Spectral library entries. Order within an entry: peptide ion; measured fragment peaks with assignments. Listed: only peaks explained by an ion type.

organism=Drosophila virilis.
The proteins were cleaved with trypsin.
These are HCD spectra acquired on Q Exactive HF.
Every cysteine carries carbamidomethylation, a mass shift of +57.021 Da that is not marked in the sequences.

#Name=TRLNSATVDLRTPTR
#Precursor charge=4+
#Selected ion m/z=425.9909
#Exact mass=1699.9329
173.1283; 9.0 [internal-TV-CO]
175.1193; 7.9 [y1]
201.1246; 6.9 [internal-TV]
241.1299; 7.0 [b2-NH3]
258.1559; 6.8 [b2]
372.2307; 100.0 [y6^2]
429.7438; 29.9 [y7^2]
479.2737; 10.0 [y8^2]
485.2842; 11.9 [b4]
529.8032; 76.0 [y9^2]
544.3193; 7.6 [a5]
554.3022; 21.5 [b5-H2O]
572.3167; 37.0 [b5]
841.4561; 12.3 [y7-NH3]
$$$$
P(correct): 99%

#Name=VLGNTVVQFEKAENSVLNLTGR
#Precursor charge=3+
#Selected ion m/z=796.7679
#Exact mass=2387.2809
175.1210; 15.7 [y1]
185.1652; 100.0 [a2]
200.1389; 7.4 [internal-KA]
213.1594; 28.1 [b2]
228.1351; 7.1 [internal-VQ]
232.1404; 10.0 [y2]
333.1880; 11.1 [y3]
372.1889; 8.4 [internal-GNTV]
560.3153; 36.5 [y5]
673.4011; 44.9 [y6]
789.4155; 11.5 [y14^2]
844.4343; 29.6 [y15-H2O^2]
853.4633; 12.3 [y15^2]
859.5065; 14.5 [y8]
894.4641; 12.7 [y16-NH3^2]
902.9746; 35.5 [y16^2]
952.5106; 36.2 [y17^2]
973.5352; 37.1 [y9]
1080.0638; 14.2 [y20-NH3^2]
1088.5701; 98.5 [y20^2]
1102.5831; 40.0 [y10]
1173.6250; 57.8 [y11]
1301.7072; 15.9 [y12]
1430.7557; 26.5 [y13]
1577.8036; 26.6 [y14]
$$$$
P(correct): 99%

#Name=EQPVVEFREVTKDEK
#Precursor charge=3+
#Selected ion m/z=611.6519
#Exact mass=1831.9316
129.1022; 20.9 [y1-H2O]
147.1127; 6.1 [y1]
240.0983; 40.0 [b2-H2O]
241.0818; 5.8 [b2-NH3]
258.1094; 10.9 [b2]
258.1442; 22.2 [y2-H2O]
276.1542; 21.5 [y2]
391.1869; 5.9 [y3]
525.9531; 7.9 [y13^3]
640.8293; 11.1 [y10^2]
690.3597; 33.7 [y11^2]
739.8971; 21.1 [y12^2]
779.4255; 12.0 [y13-H2O^2]
788.4231; 100.0 [y13^2]
$$$$
P(correct): 99%

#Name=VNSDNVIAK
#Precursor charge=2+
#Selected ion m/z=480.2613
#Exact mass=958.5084
72.0816; 100.0 [immonium V]
84.0815; 5.7 [immonium K-NH3]
86.0975; 1.5 [immonium L/I]
87.0560; 3.3 [immonium N]
88.0402; 1.5 [immonium D]
129.1021; 6.2 [y1-H2O]
130.0863; 2.4 [y1-NH3]
147.1131; 8.5 [y1]
197.0930; 10.4 [b2-NH3]
214.1187; 13.3 [b2]
218.1497; 10.1 [y2]
317.1087; 2.6 [internal-NSD]
331.2333; 10.7 [y3]
388.1807; 1.8 [a4]
416.1778; 9.1 [b4]
430.3011; 1.8 [y4]
513.1956; 5.8 [b5-NH3]
530.2225; 2.5 [b5]
544.3434; 3.3 [y5]
659.3718; 1.6 [y6]
746.4061; 18.1 [y7]
843.4229; 7.3 [y8-NH3]
860.4423; 9.9 [y8]
$$$$
P(correct): 99%